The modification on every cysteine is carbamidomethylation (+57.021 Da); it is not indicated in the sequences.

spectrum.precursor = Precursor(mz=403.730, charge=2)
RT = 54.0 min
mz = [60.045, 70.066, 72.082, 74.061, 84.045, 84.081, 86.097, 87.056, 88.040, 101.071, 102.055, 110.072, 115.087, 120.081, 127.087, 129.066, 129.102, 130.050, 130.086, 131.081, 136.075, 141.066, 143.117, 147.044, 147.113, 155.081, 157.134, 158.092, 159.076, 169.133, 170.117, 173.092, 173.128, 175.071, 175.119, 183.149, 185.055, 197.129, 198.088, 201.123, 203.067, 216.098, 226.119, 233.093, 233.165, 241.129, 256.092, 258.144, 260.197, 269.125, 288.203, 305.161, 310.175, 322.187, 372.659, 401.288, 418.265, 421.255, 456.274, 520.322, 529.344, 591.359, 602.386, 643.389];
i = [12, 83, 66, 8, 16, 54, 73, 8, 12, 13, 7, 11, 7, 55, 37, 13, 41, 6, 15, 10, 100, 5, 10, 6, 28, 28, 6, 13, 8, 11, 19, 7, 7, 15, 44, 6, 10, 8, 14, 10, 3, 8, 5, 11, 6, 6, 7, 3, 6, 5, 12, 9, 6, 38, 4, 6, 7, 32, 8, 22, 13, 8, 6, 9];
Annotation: 175.119 y1, 322.187 y2, 421.255 y3, 520.322 y4, 591.359 y5, 129.066 b2, 216.098 b3, 158.092 y1-NH3, 305.161 y2-NH3, 198.088 b3-H2O, 269.125 b4-H2O, 101.071 a2, 258.144 int SAV, 60.045 Imm-S, 72.082 Imm-V, 120.081 Imm-F
Top hit: AGSAVVFR [high]
Modified residues: none
Formula: C36H59N11O10
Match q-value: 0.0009
Residues whose order the peaks leave open: A1-G2

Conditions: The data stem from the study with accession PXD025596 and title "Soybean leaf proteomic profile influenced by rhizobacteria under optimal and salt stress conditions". In terms of species, the sample is from Glycine max. Experimental condition: material: leaf; setting: growth chamber, vermiculite; time: 28 days after planting. Proteolysis was carried out with trypsin. The data come from Q Exactive HF.